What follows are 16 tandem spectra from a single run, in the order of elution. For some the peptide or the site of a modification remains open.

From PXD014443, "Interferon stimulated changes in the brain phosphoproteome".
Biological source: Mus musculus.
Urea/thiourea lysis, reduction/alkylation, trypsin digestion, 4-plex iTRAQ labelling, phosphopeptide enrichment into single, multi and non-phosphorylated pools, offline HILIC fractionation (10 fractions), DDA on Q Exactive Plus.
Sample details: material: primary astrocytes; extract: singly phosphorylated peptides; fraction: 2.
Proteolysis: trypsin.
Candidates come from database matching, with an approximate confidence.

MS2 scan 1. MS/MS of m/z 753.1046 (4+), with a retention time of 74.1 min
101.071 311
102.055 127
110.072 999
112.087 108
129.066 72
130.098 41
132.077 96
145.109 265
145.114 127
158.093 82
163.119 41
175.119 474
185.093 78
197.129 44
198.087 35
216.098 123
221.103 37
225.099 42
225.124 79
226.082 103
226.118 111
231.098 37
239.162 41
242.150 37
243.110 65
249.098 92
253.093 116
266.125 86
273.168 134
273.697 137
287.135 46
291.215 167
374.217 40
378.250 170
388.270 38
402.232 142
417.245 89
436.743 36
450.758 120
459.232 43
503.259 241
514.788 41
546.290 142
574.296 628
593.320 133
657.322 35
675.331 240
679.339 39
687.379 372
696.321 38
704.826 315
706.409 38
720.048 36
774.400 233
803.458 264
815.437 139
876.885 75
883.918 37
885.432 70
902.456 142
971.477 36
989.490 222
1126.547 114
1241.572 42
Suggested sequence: (+144.10)-QTEALQNQAQHQEDDHSQVEELER isolated at M+3 [moderate, 80%]; else (+144.10)-QTEALQN(+0.98)QAQHQEDDHSQVEELER isolated at M+2 [very low, 5%]; else (+144.10)-QTEALQNQAQ(+0.98)HQEDDHSQVEELER isolated at M+2 [very low, 5%]
Protein match: Pyridoxal-dependent decarboxylase domain-containing protein 1 (Pdxdc1, Q99K01)
Location: 762-785
What each peak is for the first candidate:
101.071,Q immonium
102.055,E immonium
110.072,H immonium
112.087,R-17 immonium
145.109,whole tag
158.093,y1-17
175.119,y1
198.087,int(SQ-18)
216.098,int(SQ)
225.099,int(HS)
231.098,int(TE)
242.150,int(LQ)
243.110,int(QN)
253.093,int(DH)
266.125,int(QH)
273.168,b1
287.135,y2-17
374.217,b2
417.245,y3
503.259,b3
546.290,y4
574.296,b4
657.322,y5-18
675.331,y5
687.379,b5
774.400,y6
815.437,b6
885.432,y7-17
902.456,y7
971.477,y8-18
989.490,y8
1126.547,y9
1241.572,y10

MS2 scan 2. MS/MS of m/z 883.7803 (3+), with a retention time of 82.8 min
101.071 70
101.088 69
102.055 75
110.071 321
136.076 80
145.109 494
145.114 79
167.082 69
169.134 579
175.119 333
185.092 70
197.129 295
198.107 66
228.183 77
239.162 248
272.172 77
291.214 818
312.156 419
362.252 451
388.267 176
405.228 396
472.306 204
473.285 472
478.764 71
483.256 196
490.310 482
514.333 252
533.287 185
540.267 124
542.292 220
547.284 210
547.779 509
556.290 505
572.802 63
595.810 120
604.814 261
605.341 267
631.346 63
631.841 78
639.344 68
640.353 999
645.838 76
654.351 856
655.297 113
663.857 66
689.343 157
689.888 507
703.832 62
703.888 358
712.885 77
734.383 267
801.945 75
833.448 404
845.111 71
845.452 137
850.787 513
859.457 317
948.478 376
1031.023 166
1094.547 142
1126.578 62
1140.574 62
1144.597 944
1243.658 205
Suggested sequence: (+144.10)-RGREPS(+79.97)SSQPVVPVDVEDQAK(+144.10) isolated at M+1 [high, 85%]; else (+144.10)-RGREPSSS(+79.97)QPVVPVDVEDQAK(+144.10) isolated at M+1 [very low, 5%]
Calculated monoisotopic mass: 2647.3210 Da
Matched intensity: 64%
Bonds covered: 10 of 20
Protein match: Pre-B-cell leukemia transcription factor-interacting protein 1 (Pbxip1, Q3TVI8)
Location: 159-179
What each peak is for the first candidate:
101.071,Q immonium
102.055,E immonium
145.109,whole tag
169.134,int(PV-28)
197.129,int(PV)
291.214,y1
312.156,int(PVD)
362.252,y2
405.228,b6-98(2+)
473.285,y3-17
490.310,y3
514.333,b3
540.267,int(PVDVE)
556.290,b9-98(2+)
572.802,y9(2+)
604.814,b10-98(2+)
605.341,y4
654.351,b11-98(2+)
655.297,int(PVDVED)
703.888,b12-98(2+)
734.383,y5
801.945,b14-98(2+)
833.448,y6
850.787,parent-98(3+)
859.457,b15-98(2+)
948.478,y7
1031.023,b18-98(2+)
1126.578,y9-18
1144.597,y9
1243.658,y10

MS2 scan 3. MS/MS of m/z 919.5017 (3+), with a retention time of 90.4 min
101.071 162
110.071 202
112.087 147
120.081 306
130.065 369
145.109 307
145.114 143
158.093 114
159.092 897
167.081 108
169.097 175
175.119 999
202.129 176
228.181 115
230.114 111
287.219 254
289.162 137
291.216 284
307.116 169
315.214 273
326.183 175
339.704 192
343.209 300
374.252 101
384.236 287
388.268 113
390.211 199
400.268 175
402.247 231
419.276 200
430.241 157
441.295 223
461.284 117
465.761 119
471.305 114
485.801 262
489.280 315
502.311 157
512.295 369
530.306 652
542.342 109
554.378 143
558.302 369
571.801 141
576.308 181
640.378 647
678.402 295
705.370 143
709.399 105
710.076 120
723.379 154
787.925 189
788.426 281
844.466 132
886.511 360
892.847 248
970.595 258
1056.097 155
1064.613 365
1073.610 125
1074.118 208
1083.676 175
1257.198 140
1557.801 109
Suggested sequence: (+144.10)-GLSQPAK(+144.10)LPSPAQTQRS(+79.97)PLSPAR isolated at M+1 [high, 95%]
Calculated monoisotopic mass: 2754.4785 Da
Matched intensity: 56%
Bonds covered: 10 of 22
Protein match: MICAL-like protein 2 (Micall2, Q3TN34)
Location: 134-156
What each peak is:
101.071,Q immonium
112.087,R-17 immonium
145.109,whole tag
158.093,y1-17
169.097,int(PA)
175.119,y1
202.129,b1
230.114,int(QT)
287.219,a2
315.214,b2
326.183,y3-17
343.209,y3
374.252,a3
384.236,b3-18
402.247,b3
430.241,y4
441.295,int(PAK(+144.10))
485.801,b7(2+)
502.311,a4
512.295,b4-18
530.306,b4
542.342,b8(2+)
554.378,int(PAK(+144.10)L)
640.378,y6
709.399,y7-98
787.925,y15-98(2+)
788.426,y15-98(2+) 13C
844.466,y16-98(2+)
886.511,parent-98(3+)
970.595,b7
1064.613,y19-98(2+)
1083.676,b8

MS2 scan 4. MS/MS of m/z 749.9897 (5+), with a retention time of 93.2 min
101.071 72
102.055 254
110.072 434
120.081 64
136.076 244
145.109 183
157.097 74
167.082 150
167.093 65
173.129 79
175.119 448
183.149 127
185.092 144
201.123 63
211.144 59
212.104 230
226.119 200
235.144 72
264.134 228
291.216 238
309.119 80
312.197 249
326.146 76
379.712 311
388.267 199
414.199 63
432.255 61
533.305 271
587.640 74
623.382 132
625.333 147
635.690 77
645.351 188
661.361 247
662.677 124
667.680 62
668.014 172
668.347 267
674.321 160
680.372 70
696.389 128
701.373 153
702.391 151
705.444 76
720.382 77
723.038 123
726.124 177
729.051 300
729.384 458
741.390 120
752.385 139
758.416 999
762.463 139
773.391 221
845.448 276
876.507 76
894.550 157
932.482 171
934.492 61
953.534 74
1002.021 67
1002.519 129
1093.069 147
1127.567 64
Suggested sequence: (+144.10)-RPRS(+79.97)PGSNSK(+144.10)VPEIEVTVEGPNNSSPQTSAVR isolated at M+1 [moderate, 65%]; else (+144.10)-RPRS(+79.97)PGSN(+0.98)SK(+144.10)VPEIEVTVEGPNNSSPQTSAVR [very low, 10%]; else (+144.10)-RPRS(+79.97)PGSNSK(+144.10)VPEIEVTVEGPNN(+0.98)SSPQTSAVR [very low, 5%]
Protein match: General transcription factor II-I (Gtf2i, Q9ESZ8)
Location: 671-702
What each peak is for the first candidate:
101.071,Q immonium
102.055,E immonium
145.109,whole tag
175.119,y1
312.197,b4-98(2+)
326.146,int(PNN)
379.712,y7(2+)
414.199,int(SPQT)
432.255,y4
533.305,y5
587.640,b13(3+)
623.382,b4-98
625.333,b14(3+)
661.361,y6
668.347,b15(3+)
701.373,b16(3+)
741.390,y7-17
758.416,y7
845.448,y8
932.482,y9
1002.021,b15(2+)
1002.519,b15(2+) 13C
1093.069,b17-18(2+)

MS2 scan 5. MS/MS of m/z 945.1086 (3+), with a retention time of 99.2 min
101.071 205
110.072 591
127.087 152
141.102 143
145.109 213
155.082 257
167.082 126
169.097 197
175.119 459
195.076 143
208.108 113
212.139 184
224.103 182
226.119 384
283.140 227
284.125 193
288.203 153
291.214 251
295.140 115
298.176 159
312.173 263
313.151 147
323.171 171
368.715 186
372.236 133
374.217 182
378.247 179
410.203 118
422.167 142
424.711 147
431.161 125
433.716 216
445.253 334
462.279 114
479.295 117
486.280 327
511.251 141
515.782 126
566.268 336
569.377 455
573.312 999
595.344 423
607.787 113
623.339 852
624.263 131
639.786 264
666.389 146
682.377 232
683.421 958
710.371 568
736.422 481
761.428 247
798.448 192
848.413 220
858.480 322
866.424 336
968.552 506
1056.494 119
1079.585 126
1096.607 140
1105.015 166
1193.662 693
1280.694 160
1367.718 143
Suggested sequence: (+144.10)-TQAQHSS(+79.97)PGEM(+15.99)ASSPQGLDNPALLR isolated at M+1 [moderate, 65%]; else (+144.10)-TQAQHS(+79.97)SPGEM(+15.99)ASSPQGLDNPALLR isolated at M+1 [very low, 35%]
Protein match: Protein DDI1 homolog 2 (Ddi2, A2ADY9)
Location: 115-139
What each peak is for the first candidate:
101.071,Q immonium
110.072,H immonium
127.087,int(PG-28)
141.102,int(PA-28)
145.109,whole tag
155.082,int(PG)
169.097,int(PA)
175.119,y1
226.119,int(PQ)
283.140,int(PQG)
284.125,int(PGE)
288.203,y2
295.140,int(SPQ-18)
313.151,int(SPQ)
374.217,b2
431.161,int(PGEM(+15.99))
433.716,b7-98(2+)
445.253,b3
511.251,int(PQGLD)
569.377,y5
573.312,b4
624.263,b10(2+)
666.389,y6-17
682.377,a5
683.421,y6
710.371,b5
798.448,y7
866.424,b7-98
968.552,y9
1079.585,y10-17
1096.607,y10
1193.662,y11
1280.694,y12
1367.718,y13

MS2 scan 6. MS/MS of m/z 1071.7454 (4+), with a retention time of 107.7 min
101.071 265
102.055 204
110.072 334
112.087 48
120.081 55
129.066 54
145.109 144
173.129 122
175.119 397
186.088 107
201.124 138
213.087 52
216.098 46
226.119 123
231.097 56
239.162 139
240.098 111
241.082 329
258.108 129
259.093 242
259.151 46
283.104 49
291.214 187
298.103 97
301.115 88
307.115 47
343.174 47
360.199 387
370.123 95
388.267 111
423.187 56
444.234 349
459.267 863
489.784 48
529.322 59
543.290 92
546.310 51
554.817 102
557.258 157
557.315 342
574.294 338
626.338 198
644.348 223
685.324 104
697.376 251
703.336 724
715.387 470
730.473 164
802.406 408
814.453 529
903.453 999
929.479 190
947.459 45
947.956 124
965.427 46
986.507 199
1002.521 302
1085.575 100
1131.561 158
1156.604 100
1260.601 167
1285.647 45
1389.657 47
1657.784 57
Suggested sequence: (+144.10)-NGQLSAVN(+0.98)GVAEQEDVHVQEESQDGQEEEVTVEDVGQR isolated at M+1 [high, 90%]
Calculated monoisotopic mass: 4281.9503 Da
Matched intensity: 86%
Bonds covered: 24 of 37
Protein match: A-kinase anchor protein 12 (Akap12, Q9WTQ5)
Location: 55-92
What each peak is:
101.071,Q immonium
102.055,E immonium
110.072,H immonium
112.087,R-17 immonium
145.109,whole tag
173.129,int(LS-28)
175.119,y1
186.088,int(GQ)
201.124,int(LS)
216.098,int(SQ)
231.097,int(EE-28)
240.098,int(EQ-18)
241.082,int(EE-18)
258.108,int(EQ)
259.093,int(EE)
259.151,b1
301.115,int(QDG)
343.174,y3-17
360.199,y3
444.234,b3
459.267,y4
529.322,a4
557.315,b4
574.294,y5
626.338,b5-18
644.348,b5
685.324,y6-18
697.376,b6-18
703.336,y6
715.387,b6
802.406,y7
814.453,b7
903.453,y8
929.479,b8
947.459,b17(2+)
947.956,b17(2+) 13C
986.507,b9
1002.521,y9
1085.575,b10
1131.561,y10
1156.604,b11
1260.601,y11
1285.647,b12
1389.657,y12
1657.784,b15

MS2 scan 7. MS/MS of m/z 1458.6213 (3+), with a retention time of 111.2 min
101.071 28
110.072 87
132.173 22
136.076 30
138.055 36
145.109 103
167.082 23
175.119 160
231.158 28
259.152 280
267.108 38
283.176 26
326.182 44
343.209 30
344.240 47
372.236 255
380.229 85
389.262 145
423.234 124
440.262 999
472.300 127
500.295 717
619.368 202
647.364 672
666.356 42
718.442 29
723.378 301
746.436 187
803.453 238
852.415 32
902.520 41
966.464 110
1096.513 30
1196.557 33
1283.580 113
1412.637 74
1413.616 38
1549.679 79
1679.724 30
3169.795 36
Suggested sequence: (+144.10)-NLQFVGVNGGYES(+79.97)PSEDSSTAENSEHESTENEGPEPPAR isolated at M+2 [very low, 35%]; else (+144.10)-NLQFVGVNGGYESPSEDS(+79.97)STAENSEHESTENEGPEPPAR isolated at M+2 [very low, 10%]; else (+144.10)-NLQFVGVNGGYESPSEDSSTAENS(+79.97)EHESTENEGPEPPAR isolated at M+2 [very low, 10%]; else (+144.10)-NLQFVGVNGGYESPS(+79.97)EDSSTAENSEHESTENEGPEPPAR isolated at M+2 [very low, 10%]
What each peak is for the first candidate:
101.071,Q immonium
110.072,H immonium
136.076,Y immonium
145.109,whole tag
175.119,y1
231.158,a1
259.152,b1
267.108,int(EH)
326.182,y3-17
343.209,y3
344.240,a2
372.236,b2
423.234,y4-17
440.262,y4
472.300,a3
500.295,b3
619.368,a4
647.364,b4
666.356,y6
718.442,a5
723.378,y7
746.436,b5
803.453,b6
852.415,y8
902.520,b7
966.464,y9
1196.557,y11
1283.580,y12
1412.637,y13
1549.679,y14

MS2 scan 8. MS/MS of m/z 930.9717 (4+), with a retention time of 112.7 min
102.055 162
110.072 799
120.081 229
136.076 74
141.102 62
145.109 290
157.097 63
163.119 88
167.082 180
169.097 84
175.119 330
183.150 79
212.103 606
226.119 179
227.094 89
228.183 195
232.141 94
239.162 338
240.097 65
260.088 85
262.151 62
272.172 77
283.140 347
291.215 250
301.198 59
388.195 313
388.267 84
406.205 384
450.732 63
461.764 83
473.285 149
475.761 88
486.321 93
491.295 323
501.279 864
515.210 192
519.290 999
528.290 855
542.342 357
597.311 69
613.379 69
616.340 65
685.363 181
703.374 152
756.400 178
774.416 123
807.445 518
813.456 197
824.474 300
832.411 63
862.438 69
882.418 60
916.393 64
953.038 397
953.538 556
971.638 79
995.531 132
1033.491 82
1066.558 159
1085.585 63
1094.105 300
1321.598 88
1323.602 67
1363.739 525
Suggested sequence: (+144.10)-SSSLPSASGDSSNLPNAPATK(+144.10)PSIASTPLS(+79.97)PQAGR isolated at M+2 [very high, 99%]
Calculated monoisotopic mass: 3717.8454 Da
Matched intensity: 69%
Bonds covered: 10 of 34
What each peak is:
141.102,int(AP-28)
145.109,whole tag
169.097,int(AP)
175.119,y1
212.103,int(PN)
226.119,int(PQ)
232.141,b1
260.088,int(SGD)
283.140,int(PNA)
388.195,b3-18
406.205,b3
491.295,a4
501.279,b4-18
515.210,int(PSASGD)
519.290,b4
528.290,y5
542.342,int(PATK(+144.10))
597.311,y6-98
616.340,b5
685.363,b6-18
703.374,b6
756.400,b7-18
774.416,b7
807.445,y8-98
953.038,y18-98(2+)
953.538,y18-98(2+) 13C
995.531,y10-98
1033.491,b10
1066.558,y11-98
1094.105,y21-98(2+)
1321.598,b13
1363.739,y14-98

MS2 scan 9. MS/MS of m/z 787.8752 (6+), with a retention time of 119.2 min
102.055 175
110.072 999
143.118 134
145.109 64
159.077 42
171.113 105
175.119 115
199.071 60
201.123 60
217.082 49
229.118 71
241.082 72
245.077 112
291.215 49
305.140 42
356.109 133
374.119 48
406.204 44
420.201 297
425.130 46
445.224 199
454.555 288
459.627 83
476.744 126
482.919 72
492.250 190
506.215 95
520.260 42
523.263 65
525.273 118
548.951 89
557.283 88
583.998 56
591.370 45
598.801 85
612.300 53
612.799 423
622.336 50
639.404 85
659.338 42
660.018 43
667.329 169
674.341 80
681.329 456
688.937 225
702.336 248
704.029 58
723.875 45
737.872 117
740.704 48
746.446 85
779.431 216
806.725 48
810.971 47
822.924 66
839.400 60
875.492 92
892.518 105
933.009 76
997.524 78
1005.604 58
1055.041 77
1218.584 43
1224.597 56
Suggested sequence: (+144.10)-C(+57.02)GSGPVHISGQHLVAVEEDAES(+79.97)EDEDEEDVK(+144.10)LLGMSGK(+144.10)R isolated at M+1 [very high, 99%]
Calculated monoisotopic mass: 4720.1999 Da
Matched intensity: 83%
Bonds covered: 24 of 38
Protein match: Nucleophosmin (Npm1, Q61937)
Location: 104-142
What each peak is:
102.055,E immonium
110.072,H immonium
143.118,int(VA-28)
145.109,whole tag
171.113,int(VA)
175.119,y1
201.123,int(IS)
217.082,int(ED-28)
229.118,int(VE)
245.077,int(ED)
305.140,b1
356.109,int(EED-18)
374.119,int(EED)
420.201,b7(2+)
454.555,b12(3+)
459.627,y10(3+)
476.744,b8(2+)
492.250,b13(3+)
506.215,b4
520.260,b9(2+)
525.273,b14(3+)
548.951,b15(3+)
583.998,y13(3+)
591.370,y4
612.799,b11(2+)
622.336,y14(3+)
639.404,y9(2+)
674.341,a6
681.329,b12(2+)
688.937,y10(2+)
702.336,b6
737.872,b13(2+)
746.446,y11(2+)
779.431,y6
810.971,y12(2+)
822.924,b15(2+)
839.400,b7
875.492,y13(2+)
892.518,y7
933.009,y14(2+)
997.524,y15(2+)
1005.604,y8
1055.041,y16(2+)
1218.584,y19-98(2+)
1224.597,b11

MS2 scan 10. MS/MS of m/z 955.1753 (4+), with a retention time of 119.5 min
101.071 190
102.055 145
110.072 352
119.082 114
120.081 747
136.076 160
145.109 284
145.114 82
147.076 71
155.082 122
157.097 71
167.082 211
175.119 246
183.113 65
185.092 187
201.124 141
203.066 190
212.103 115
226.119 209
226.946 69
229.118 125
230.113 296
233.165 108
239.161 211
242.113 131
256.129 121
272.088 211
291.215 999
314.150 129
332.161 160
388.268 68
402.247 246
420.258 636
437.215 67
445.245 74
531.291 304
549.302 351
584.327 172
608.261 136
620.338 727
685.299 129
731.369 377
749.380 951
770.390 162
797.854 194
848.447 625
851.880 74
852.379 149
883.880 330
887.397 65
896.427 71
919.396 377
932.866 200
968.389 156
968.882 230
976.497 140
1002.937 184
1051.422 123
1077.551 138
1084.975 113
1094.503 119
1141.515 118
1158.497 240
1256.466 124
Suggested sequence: (+144.10)-RGPEGEGS(+79.97)M(+15.99)DGPGPQGDAPSFLSDSATQVEAEEK(+144.10) isolated at M+1 [very high, 99%]
Calculated monoisotopic mass: 3815.6713 Da
Matched intensity: 82%
Bonds covered: 12 of 33
Protein match: Ubiquitin carboxyl-terminal hydrolase 19 (Usp19, Q3UJD6)
Location: 213-246
What each peak is:
101.071,Q immonium
102.055,E immonium
120.081,F immonium
145.109,whole tag
155.082,int(GP)
157.097,int(PS-28)
167.082,int(PS-18)
183.113,int(LS-18)
185.092,int(PS)
201.124,int(LS)
203.066,int(SD)
212.103,int(GPG)
226.119,int(PQ)
229.118,int(VE)
230.113,int(TQ)
256.129,int(APS)
291.215,y1
314.150,int(PSF-18)
332.161,int(PSF)
402.247,y2-18
420.258,y2
437.215,int(PGPQG)
445.245,int(PSFL)
531.291,y3-18
549.302,y3
584.327,b4
608.261,b11-98(2+)
620.338,y4
685.299,b13-98(2+)
731.369,y5-18
749.380,y5
770.390,b6
797.854,b15-98(2+)
848.447,y6
883.880,b17-98(2+)
896.427,b8-98
919.396,b18-98(2+)
932.866,b17(2+)
968.389,b18(2+)
968.882,b18(2+) 13C
1051.422,b20-18(2+)
1077.551,y8
1084.975,b21-98(2+)
1141.515,b22-98(2+)
1158.497,b10-98
1256.466,b10

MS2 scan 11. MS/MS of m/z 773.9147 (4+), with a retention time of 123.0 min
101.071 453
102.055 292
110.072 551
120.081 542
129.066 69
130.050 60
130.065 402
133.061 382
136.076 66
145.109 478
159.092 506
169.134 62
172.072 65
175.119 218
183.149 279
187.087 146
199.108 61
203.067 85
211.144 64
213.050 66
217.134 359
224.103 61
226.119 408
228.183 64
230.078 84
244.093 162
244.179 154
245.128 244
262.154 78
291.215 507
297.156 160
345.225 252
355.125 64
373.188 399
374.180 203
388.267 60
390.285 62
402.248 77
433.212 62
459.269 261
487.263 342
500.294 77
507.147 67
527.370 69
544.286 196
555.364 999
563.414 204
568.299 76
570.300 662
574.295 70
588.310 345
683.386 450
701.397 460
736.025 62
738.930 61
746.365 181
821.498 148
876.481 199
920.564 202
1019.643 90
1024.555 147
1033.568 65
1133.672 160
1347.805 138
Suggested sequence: (+144.10)-VTPLPFQPQAS(+79.97)SHETLNVVEEK(+144.10)K(+144.10) isolated at M+2 [low, 50%]; else (+144.10)-VTPLPFQPQASS(+79.97)HETLNVVEEK(+144.10)K(+144.10) isolated at M+2 [low, 45%]
Protein match: Band 4.1-like protein 2 (Epb41l2, O70318)
Location: 655-677
What each peak is for the first candidate:
101.071,Q immonium
102.055,E immonium
110.072,H immonium
120.081,F immonium
145.109,whole tag
244.179,b1
291.215,y1
297.156,int(PQA)
345.225,b2
373.188,int(PFQ)
402.248,y4-18(2+)
527.370,a4
555.364,b4
563.414,y2
738.930,y10(2+)
821.498,y4
920.564,y5
1019.643,y6
1033.568,y16-98(2+)
1133.672,y7
1347.805,y9

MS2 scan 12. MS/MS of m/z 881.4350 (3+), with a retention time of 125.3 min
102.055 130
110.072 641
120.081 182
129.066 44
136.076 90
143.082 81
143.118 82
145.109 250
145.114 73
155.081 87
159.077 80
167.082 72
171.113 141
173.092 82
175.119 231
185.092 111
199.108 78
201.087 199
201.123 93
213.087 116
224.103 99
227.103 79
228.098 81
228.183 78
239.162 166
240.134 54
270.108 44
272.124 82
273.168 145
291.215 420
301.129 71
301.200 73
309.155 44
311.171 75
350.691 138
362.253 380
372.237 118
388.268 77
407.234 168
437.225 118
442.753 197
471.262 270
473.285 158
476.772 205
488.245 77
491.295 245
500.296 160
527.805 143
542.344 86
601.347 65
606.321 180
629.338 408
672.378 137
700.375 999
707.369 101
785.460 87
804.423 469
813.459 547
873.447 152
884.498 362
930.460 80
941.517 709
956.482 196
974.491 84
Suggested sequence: (+144.10)-QVQEAIAGISSAAQATS(+79.97)PTDEAK(+144.10) isolated at M+1 [high, 95%]
Calculated monoisotopic mass: 2640.2887 Da
Matched intensity: 64%
Bonds covered: 14 of 22
Protein match: Catenin alpha-2 (Ctnna2, Q61301)
Location: 246-268
What each peak is:
102.055,E immonium
129.066,int(AG)
143.082,int(AA)
143.118,int(GI-28)
145.109,whole tag
155.081,int(AT-18)
159.077,int(SA)
171.113,int(GI)
173.092,int(AT)
199.108,int(PT)
201.087,int(EA)
201.123,int(IS)
273.168,b1
291.215,y1
362.253,y2
372.237,b2
437.225,y7-98(2+)
473.285,y3-18
491.295,y3
500.296,b3
601.347,a4
606.321,y4
629.338,b4
672.378,a5
700.375,b5
707.369,y5
785.460,a6
804.423,y6
813.459,b6
873.447,y7-98
884.498,b7
941.517,b8
974.491,y8-98

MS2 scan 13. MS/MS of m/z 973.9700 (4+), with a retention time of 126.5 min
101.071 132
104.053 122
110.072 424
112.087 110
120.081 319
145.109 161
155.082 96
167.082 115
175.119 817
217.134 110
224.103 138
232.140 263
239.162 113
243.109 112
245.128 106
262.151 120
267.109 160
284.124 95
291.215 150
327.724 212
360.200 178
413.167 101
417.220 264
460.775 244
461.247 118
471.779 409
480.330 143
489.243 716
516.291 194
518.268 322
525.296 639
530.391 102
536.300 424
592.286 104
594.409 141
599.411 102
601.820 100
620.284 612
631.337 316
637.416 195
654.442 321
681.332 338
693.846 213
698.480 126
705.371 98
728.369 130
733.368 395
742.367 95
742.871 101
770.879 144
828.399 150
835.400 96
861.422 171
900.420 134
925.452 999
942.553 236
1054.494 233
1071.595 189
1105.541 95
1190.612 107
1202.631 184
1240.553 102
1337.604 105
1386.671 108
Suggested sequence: (+144.10)-SQEMLQNQFIGEDTRLNINSS(+79.97)PDEHEPLLRR isolated at M+2 [low, 60%]; else (+144.10)-SQEMLQNQFIGEDTRLNINS(+79.97)SPDEHEPLLRR isolated at M+2 [very low, 10%]; else (+144.10)-SQEMLQNQFIGEDT(+79.97)RLNINSSPDEHEPLLRR isolated at M+2 [very low, 10%]
What each peak is for the first candidate:
101.071,Q immonium
104.053,M immonium
110.072,H immonium
112.087,R-17 immonium
120.081,F immonium
145.109,whole tag
175.119,y1
232.140,b1
243.109,int(QN)
267.109,int(EH)
327.724,y5(2+)
360.200,b2
460.775,y7(2+)
461.247,a3
480.330,int(PLLR)
489.243,b3
516.291,y8-18(2+)
525.296,y8(2+)
592.286,a4
620.284,b4
631.337,y10(2+)
637.416,y5-17
654.442,y5
705.371,a5
733.368,b5
861.422,b6
1105.541,y18-17(2+)

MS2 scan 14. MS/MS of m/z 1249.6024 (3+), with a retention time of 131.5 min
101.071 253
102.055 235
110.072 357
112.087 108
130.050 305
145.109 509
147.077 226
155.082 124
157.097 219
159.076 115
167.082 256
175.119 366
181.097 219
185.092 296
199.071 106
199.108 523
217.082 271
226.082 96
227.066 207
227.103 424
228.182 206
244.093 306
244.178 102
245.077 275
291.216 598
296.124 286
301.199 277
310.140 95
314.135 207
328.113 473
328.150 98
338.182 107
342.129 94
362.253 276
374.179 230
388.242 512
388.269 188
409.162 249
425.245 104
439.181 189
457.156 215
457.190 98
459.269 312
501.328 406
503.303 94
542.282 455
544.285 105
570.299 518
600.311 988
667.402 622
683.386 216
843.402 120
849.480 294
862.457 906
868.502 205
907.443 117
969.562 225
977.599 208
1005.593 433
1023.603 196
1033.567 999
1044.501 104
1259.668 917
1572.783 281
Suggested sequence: (+144.10)-SRIPS(+79.97)PLQPETEGTPDDEPSEPEPSPSTLIYR isolated at M+1 [moderate, 75%]; else (+144.10)-SRIPSPLQPETEGT(+79.97)PDDEPSEPEPSPSTLIYR isolated at M+1 [very low, 10%]
Protein match: Protein lin-37 homolog (Lin37, Q9D8N6)
Location: 178-209
What each peak is for the first candidate:
101.071,Q immonium
102.055,E immonium
112.087,R-17 immonium
145.109,whole tag
175.119,y1
296.124,int(TPD-18)
310.140,int(PET-18)
314.135,int(TPD)
328.113,int(PDD)
328.150,int(PET)
338.182,y2
342.129,int(DEP)
388.242,b2
425.245,y7(2+)
457.156,int(PDDE)
457.190,int(PETE)
501.328,b3
503.303,b8-98(2+)
667.402,b5-98
849.480,y7
1005.593,b8-98
1033.567,y9
1259.668,y11
1572.783,y14

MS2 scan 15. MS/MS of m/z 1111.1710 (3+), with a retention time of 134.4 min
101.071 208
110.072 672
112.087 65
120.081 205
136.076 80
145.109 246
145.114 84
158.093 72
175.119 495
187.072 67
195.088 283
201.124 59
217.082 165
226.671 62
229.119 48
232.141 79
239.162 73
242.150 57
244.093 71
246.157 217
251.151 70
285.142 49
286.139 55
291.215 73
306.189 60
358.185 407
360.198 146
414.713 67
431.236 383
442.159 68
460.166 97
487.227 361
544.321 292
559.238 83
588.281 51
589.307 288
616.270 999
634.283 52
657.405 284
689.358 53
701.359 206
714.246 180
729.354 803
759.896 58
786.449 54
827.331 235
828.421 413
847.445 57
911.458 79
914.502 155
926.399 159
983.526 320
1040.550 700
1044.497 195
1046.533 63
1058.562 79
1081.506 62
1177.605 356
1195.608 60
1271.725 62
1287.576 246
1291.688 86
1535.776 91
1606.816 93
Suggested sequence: (+144.10)-SGS(+79.97)EEIVTDAGDLQAGTSLHGS(+79.97)QELLANAR isolated at M+1 [high, 95%]
Calculated monoisotopic mass: 3329.4936 Da
Matched intensity: 83%
Bonds covered: 13 of 29
What each peak is:
101.071,Q immonium
110.072,H immonium
112.087,R-17 immonium
145.109,whole tag
158.093,y1-17
175.119,y1
187.072,int(DA)
195.088,int(HG)
201.124,int(VT)
217.082,int(TD)
229.119,int(DL)
232.141,b1
242.150,int(LQ)
244.093,int(DAG)
246.157,y2
251.151,int(LH)
286.139,int(GDL)
358.185,b3-98
360.198,y3
431.236,y4
487.227,b4-98
544.321,y5
589.307,y11-98(2+)
616.270,b5-98
657.405,y6
714.246,b5
729.354,b6-98
786.449,y7
827.331,b6
828.421,b7-98
914.502,y8
926.399,b7
983.526,y9-98
1040.550,y10-98
1044.497,b9-98
1081.506,y9
1177.605,y11-98
1287.576,b12-98

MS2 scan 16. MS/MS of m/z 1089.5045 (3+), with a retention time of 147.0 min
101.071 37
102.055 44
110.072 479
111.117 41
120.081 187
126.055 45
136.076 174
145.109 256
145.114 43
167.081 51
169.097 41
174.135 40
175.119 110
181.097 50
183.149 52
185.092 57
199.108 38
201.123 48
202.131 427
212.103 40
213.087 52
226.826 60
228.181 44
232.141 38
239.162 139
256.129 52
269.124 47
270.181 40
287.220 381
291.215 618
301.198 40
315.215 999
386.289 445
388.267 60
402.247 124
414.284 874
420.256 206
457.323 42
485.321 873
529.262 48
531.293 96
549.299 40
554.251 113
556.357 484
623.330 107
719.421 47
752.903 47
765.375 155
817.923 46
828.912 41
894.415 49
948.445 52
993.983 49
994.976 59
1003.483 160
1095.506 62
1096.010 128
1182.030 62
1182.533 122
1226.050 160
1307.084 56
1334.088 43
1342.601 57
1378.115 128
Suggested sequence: (+144.10)-GLVAAYS(+79.97)GDSDNEEELVERLESEEEK(+144.10) isolated at M+1 [low, 60%]; else (+144.10)-GLVAAYSGDS(+79.97)DNEEELVERLESEEEK(+144.10) isolated at M+1 [very low, 35%]
Protein match: RNA-binding protein 5 (Rbm5, Q91YE7)
Location: 615-640
What each peak is for the first candidate:
102.055,E immonium
136.076,Y immonium
145.109,whole tag
174.135,a1
202.131,b1
287.220,a2
291.215,y1
315.215,b2
386.289,a3
402.247,y2-18
414.284,b3
420.256,y2
457.323,a4
485.321,b4
531.293,y3-18
549.299,y3
556.357,b5
719.421,b6
752.903,y11(2+)
765.375,y5
894.415,y6
994.976,y15-17(2+)
1003.483,y15(2+)
1095.506,y17-18(2+)
1096.010,y17-17(2+)
1182.030,y19-17(2+)
1182.533,y19-17(2+) 13C